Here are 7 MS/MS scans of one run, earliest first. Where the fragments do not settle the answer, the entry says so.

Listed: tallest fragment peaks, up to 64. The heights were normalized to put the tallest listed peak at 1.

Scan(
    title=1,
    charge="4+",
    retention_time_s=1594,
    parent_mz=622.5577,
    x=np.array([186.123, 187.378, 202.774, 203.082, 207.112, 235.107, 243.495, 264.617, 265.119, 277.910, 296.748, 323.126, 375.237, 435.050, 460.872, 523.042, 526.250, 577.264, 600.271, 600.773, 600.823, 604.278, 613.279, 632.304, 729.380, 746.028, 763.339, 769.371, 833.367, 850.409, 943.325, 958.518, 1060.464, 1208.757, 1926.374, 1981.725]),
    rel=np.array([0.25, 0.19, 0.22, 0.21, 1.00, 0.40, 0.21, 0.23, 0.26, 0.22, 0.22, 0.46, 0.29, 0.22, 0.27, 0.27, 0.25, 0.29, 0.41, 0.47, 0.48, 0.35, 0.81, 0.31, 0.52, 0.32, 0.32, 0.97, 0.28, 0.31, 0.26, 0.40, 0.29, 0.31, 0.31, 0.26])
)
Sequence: AYGKTSNQVYESAETKPLEGEGK with an M+1 precursor
Estimated confidence: possible
Competing matches: -
Interpreted peaks: {"729.380": "y_7", "958.518": "y_9", "769.371": "y_14^2+", "235.107": "b_2", "850.409": "b_8", "186.123": "y_2-18", "207.112": "a_2", "526.250": "PLEGE internal"}

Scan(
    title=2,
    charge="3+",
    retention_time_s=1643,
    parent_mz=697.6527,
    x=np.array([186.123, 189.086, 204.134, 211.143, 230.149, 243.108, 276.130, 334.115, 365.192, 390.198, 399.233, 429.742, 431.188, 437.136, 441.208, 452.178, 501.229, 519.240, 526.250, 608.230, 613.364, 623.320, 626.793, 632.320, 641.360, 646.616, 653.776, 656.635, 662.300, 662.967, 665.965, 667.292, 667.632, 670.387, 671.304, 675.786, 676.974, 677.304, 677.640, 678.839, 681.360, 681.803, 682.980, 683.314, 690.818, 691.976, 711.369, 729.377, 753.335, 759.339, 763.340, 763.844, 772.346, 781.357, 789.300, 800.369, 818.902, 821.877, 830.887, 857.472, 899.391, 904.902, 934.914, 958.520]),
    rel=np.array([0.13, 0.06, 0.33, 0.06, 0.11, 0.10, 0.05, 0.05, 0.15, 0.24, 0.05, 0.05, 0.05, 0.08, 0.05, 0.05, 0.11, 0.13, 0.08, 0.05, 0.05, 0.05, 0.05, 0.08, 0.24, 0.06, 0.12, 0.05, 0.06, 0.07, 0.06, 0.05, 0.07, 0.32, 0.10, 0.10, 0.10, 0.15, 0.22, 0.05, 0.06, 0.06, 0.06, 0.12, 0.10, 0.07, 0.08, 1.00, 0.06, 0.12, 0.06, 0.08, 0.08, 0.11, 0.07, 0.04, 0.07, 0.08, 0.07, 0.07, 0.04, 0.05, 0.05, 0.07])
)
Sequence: TSNQVYESAETKPLEGEGK, carrying an aluminium ion in place of three protons (+23.958 Da) at an undetermined site
Estimated confidence: probable
Competing matches: -
Interpreted peaks: {"204.134": "y_2", "390.198": "y_4", "519.240": "y_5", "632.320": "y_6", "729.377": "y_7", "365.192": "y_7^2+", "857.472": "y_8", "958.520": "y_9", "623.320": "y_12^2+", "781.357": "y_14^2+", "830.887": "y_15^2+", "189.086": "b_2", "431.188": "b_4", "186.123": "y_2-18", "501.229": "y_5-18", "711.369": "y_7-18", "690.818": "y_13-18^2+", "772.346": "y_14-18^2+", "821.877": "y_15-18^2+", "691.976": "precursor-17^3+", "211.143": "PL internal", "230.149": "TK internal", "243.108": "NQ internal", "526.250": "PLEGE internal"}

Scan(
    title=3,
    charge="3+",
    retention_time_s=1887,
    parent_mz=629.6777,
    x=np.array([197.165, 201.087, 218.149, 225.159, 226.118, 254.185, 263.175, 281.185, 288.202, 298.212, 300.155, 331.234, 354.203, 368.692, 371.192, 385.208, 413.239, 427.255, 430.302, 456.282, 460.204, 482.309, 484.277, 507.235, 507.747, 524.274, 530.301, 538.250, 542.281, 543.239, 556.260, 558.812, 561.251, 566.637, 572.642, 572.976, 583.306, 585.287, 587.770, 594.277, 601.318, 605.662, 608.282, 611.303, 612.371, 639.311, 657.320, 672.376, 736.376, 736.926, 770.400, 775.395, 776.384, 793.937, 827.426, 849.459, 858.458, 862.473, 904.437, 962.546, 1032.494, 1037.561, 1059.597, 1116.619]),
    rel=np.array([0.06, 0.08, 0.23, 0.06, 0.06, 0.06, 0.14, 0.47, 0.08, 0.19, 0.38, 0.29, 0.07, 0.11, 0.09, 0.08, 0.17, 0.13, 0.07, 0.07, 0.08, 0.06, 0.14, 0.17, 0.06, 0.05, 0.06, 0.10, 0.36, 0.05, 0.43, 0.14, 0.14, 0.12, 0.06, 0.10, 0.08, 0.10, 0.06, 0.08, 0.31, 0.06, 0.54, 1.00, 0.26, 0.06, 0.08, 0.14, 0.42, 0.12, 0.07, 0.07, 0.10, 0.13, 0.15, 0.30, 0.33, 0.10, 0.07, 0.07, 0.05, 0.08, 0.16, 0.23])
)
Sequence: AVEDKNIGPLIKTSMNR with an M+1 precursor
Estimated confidence: confident
Competing matches: -
Modifications: none | Molecular formula: C80H140N24O26S | Residues whose order the peaks leave open: D4-K5, S14-R17
Interpreted peaks: {"507.235": "y_4", "608.282": "y_5", "736.376": "y_6", "368.692": "y_6^2+", "849.459": "y_7", "962.546": "y_8", "1059.597": "y_9", "530.301": "y_9^2+", "1116.619": "y_10", "558.812": "y_10^2+", "672.376": "y_12^2+", "793.937": "y_14^2+", "858.458": "y_15^2+", "572.642": "y_15^3+", "605.662": "y_16^3+", "300.155": "b_3", "657.320": "b_6", "770.400": "b_7", "827.426": "b_8", "1037.561": "b_10", "639.311": "b_6-18", "572.976": "y_15^3+ isotope"}

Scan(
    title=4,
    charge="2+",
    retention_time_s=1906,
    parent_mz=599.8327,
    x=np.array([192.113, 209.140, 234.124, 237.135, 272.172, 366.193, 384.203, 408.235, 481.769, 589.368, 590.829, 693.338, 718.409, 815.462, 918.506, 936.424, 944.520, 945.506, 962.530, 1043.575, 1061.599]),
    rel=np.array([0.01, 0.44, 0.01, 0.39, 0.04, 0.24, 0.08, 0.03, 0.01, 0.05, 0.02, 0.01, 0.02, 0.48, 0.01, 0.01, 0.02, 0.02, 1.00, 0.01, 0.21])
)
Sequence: HVFPETTIVR
Estimated confidence: confident
Competing matches: -
Modifications: none | Molecular formula: C55H87N15O15 | Precursor error: +0.2 ppm | Residues whose order the peaks leave open: T6-R10
Interpreted peaks: {"589.368": "y_5", "718.409": "y_6", "815.462": "y_7", "408.235": "y_7^2+", "962.530": "y_8", "481.769": "y_8^2+", "1061.599": "y_9", "237.135": "b_2", "384.203": "b_3", "944.520": "y_8-18", "945.506": "y_8-17", "366.193": "b_3-18", "693.338": "b_6-18", "209.140": "a_2", "590.829": "precursor-18^2+"}

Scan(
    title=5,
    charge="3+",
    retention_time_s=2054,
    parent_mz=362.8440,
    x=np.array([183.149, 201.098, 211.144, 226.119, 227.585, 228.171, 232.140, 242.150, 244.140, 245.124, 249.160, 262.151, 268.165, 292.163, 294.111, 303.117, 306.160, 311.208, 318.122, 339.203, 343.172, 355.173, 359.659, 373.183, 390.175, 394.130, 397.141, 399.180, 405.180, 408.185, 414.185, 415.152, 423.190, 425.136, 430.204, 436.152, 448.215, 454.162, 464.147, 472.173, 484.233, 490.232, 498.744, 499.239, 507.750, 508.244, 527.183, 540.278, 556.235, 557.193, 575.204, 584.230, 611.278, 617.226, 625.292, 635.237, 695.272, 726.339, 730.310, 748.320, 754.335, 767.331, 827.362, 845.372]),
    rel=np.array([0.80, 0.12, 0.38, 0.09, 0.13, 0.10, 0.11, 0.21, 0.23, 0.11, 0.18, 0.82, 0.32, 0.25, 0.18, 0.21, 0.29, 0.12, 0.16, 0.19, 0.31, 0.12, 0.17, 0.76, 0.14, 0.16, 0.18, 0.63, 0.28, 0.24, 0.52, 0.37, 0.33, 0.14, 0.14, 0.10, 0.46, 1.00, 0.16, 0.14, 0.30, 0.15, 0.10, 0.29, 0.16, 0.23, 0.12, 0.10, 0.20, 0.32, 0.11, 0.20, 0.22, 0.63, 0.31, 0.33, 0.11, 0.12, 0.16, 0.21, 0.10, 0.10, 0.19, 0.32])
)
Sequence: AGLPLYGESR + an aluminium ion in place of three protons (+23.958 Da) (site open)
Estimated confidence: probable
Competing matches: -
Interpreted peaks: {"262.151": "y_2", "415.152": "y_3", "472.173": "y_4", "635.237": "y_5", "318.122": "y_5^2+", "748.320": "y_6", "845.372": "y_7", "423.190": "y_7^2+", "508.244": "y_9^2+", "242.150": "b_3", "339.203": "b_4", "244.140": "y_2-18", "245.124": "y_2-17", "397.141": "y_3-18", "454.162": "y_4-18", "227.585": "y_4-18^2+", "617.226": "y_5-18", "730.310": "y_6-18", "827.362": "y_7-18", "414.185": "y_7-18^2+", "499.239": "y_9-18^2+", "311.208": "a_4", "183.149": "LP-28 internal", "211.144": "LP internal", "268.165": "GLP internal", "584.230": "PLYGE(al) internal"}

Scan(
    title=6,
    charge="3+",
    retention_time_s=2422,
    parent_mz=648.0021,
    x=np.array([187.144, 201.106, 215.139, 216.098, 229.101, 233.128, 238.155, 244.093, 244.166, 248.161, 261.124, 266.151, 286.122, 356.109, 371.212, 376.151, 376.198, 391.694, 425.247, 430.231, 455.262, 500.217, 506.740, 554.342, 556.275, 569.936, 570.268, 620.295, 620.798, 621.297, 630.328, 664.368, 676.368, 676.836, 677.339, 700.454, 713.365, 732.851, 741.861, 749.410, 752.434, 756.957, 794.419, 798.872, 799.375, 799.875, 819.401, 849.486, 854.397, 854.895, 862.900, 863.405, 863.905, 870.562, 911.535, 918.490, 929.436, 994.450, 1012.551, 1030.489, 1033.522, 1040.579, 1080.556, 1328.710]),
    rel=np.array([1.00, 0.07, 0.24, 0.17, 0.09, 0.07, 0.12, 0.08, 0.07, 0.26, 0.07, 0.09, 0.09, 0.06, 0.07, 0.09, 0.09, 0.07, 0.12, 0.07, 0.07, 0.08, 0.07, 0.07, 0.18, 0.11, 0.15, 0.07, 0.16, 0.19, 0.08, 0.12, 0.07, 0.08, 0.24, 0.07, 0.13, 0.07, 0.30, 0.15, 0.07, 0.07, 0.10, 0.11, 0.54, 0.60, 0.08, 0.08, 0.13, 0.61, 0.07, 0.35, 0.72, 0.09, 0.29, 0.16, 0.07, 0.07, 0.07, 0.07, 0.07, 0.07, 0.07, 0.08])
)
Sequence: TNPMGITWEPPRVVDTK with an M+1 precursor
Estimated confidence: probable
Competing matches: -
Modifications: none | Molecular formula: C86H137N23O26S | Residues whose order the peaks leave open: T1-N2, P3-M4, G5-W8, P10-D15, T16-K17
Interpreted peaks: {"248.161": "y_2", "911.535": "y_8", "1040.579": "y_9", "749.410": "y_13^2+", "216.098": "b_2"}

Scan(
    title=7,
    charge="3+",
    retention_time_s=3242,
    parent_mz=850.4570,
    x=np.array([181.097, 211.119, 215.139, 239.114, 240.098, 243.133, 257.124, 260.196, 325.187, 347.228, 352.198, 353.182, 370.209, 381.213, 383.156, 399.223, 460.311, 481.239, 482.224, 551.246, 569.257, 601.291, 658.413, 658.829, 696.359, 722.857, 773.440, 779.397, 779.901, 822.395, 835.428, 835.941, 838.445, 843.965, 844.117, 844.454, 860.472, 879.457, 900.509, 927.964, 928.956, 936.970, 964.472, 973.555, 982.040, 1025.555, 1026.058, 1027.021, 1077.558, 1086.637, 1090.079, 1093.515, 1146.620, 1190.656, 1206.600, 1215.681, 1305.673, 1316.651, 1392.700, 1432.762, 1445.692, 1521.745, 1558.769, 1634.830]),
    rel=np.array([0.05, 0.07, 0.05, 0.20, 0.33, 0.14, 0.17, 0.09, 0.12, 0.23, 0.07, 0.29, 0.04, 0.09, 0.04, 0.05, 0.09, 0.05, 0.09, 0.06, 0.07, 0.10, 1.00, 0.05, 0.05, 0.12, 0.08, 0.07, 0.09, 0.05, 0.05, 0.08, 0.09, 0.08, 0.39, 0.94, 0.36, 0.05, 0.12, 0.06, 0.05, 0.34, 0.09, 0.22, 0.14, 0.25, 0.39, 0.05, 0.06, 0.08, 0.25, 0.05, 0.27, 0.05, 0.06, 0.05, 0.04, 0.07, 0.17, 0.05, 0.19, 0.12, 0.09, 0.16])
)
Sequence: QQLESYISRVEEIISDPTLSLK with an M+1 precursor
Estimated confidence: confident
Competing matches: -
Modifications: none | Molecular formula: C112H186N28O39 | Residues whose order the peaks leave open: S8-E11, P17-T18, L21-K22
Interpreted peaks: {"260.196": "y_2", "347.228": "y_3", "460.311": "y_4", "658.413": "y_6", "773.440": "y_7", "860.472": "y_8", "973.555": "y_9", "1086.637": "y_10", "1215.681": "y_11", "843.965": "y_15^2+", "900.509": "y_16^2+", "982.040": "y_17^2+", "1025.555": "y_18^2+", "1090.079": "y_19^2+", "1146.620": "y_20^2+", "257.124": "b_2", "370.209": "b_3", "239.114": "b_2-18", "240.098": "b_2-17", "352.198": "b_3-18", "353.182": "b_3-17", "481.239": "b_4-18", "482.224": "b_4-17", "569.257": "b_5-17", "1316.651": "b_11-17", "658.829": "b_11-17^2+", "1445.692": "b_12-17", "722.857": "b_12-18^2+", "1558.769": "b_13-17", "779.397": "b_13-18^2+", "835.941": "b_14-18^2+", "879.457": "b_15-18^2+", "936.970": "b_16-18^2+", "844.117": "precursor-18^3+", "215.139": "TL internal", "243.133": "LE internal", "399.223": "PTLS internal", "779.901": "b_13-18^2+ isotope", "844.454": "precursor-18^3+ isotope", "1026.058": "y_18^2+ isotope"}

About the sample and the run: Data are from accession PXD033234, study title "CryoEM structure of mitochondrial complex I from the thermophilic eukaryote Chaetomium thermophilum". The analysed material came from Thermochaetoides thermophila. The sample: material: purified mitochondrial complex I. Protein digestion was performed with trypsin. Spectra were recorded on Orbitrap Fusion Lumos using HCD fragmentation.